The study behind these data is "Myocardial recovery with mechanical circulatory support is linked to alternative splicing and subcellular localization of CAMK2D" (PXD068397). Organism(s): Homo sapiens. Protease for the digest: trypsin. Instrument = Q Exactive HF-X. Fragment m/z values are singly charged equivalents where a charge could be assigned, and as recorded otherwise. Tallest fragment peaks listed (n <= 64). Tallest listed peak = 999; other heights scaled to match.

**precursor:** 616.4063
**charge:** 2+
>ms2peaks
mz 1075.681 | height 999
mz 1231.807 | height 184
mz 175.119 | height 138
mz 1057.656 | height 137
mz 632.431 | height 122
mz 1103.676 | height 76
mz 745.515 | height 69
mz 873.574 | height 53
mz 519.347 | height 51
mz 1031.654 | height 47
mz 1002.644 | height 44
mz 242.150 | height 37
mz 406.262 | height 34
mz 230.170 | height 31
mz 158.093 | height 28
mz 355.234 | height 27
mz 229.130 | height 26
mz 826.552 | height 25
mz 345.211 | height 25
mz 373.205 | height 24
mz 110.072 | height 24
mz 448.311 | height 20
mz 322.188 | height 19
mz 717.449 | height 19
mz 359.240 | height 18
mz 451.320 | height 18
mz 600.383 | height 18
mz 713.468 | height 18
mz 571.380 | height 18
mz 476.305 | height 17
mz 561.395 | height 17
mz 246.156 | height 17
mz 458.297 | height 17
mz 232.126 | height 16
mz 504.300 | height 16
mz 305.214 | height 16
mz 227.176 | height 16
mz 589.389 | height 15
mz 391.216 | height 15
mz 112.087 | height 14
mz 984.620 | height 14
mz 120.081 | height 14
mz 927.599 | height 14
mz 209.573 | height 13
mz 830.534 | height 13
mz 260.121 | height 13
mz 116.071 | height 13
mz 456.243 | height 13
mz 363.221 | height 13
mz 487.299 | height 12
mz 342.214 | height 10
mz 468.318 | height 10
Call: (tmtpro)-LTLQILAR - 60%; else (tmtpro)-LTLIQLAR - 25%; else (tmtpro)-TLLQILAR - 10%
The peaks leave doubt about the order of one residue pair.
Marked peaks (first sequence):
immonium R-17 112.087
y1-17 158.093
y1 175.119
y2-17 229.130
y2 246.156
whole tag 305.214
y3-17 342.214
y3 359.240
b2 519.347
y5 600.383
b3 632.431
y6 713.468
b5 873.574
parent 1231.807